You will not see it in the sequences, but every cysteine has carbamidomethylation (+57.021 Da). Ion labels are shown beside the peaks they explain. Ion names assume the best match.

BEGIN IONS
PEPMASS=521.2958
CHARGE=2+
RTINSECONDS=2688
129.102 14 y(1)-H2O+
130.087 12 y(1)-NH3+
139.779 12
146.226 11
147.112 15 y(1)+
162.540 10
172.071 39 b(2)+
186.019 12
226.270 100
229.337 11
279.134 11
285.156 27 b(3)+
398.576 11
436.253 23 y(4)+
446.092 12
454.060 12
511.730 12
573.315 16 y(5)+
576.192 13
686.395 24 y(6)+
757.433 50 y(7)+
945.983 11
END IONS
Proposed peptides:
  NGLALHAAFK: 0.99
Modified residues: none | Mass error: +0.3 ppm | Backbone bonds with an ion: 6 of 9 | Residues the ladder does not order: N1-G2, A7-F9

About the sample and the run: The study's record names Synechocystis sp. PCC 6803 and Chlamydomonas reinhardtii. Recorded for this sample: extract: co-immunoprecipitation eluate, in-gel trypsin digest. Peptides were produced with trypsin as the protease. The experiment used HCD for fragmentation.